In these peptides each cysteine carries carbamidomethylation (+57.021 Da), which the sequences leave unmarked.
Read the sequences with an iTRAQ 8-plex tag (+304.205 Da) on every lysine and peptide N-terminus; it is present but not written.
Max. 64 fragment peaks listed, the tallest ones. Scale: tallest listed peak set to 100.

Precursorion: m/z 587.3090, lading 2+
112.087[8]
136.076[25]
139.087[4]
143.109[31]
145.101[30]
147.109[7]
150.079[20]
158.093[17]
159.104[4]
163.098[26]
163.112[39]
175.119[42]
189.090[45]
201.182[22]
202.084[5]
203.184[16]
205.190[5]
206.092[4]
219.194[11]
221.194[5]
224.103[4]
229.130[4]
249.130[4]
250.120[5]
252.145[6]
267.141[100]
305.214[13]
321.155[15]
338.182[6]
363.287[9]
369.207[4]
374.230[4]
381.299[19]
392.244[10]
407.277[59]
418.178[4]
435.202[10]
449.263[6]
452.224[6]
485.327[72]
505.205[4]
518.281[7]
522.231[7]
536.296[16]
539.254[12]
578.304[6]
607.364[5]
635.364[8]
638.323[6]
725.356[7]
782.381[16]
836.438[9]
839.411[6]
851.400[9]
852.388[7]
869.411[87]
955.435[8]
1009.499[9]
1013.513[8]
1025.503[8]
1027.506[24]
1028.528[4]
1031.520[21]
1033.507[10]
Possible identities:
1. SGSVSNYR: 99%
Calculated monoisotopic mass: 1172.6093 Da; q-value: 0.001; Order taken from the database: none
Explained peaks: y1 (175.119), y2 (338.182), y3 (452.224), y4 (539.254), y5 (638.323), y6 (725.356), y7 (782.381), b1 (392.244), b2 (449.263), b3 (536.296), b4 (635.364), b6 (836.438), y1-NH3 (158.093), y2-NH3 (321.155), y3-NH3 (435.202), y4-NH3 (522.231), b3-H2O (518.281), p-H2O++ (578.304), immonium R-NH3 (112.087), immonium Y (136.076), tag ion (305.214)

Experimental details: Organism: Capra hircus. Recorded for this sample: strain: Anhui white goat; material: ovary; itraq mix: prepubertal and pubertal ovaries. The enzyme used for digestion was trypsin. Instrument used: Q Exactive HF.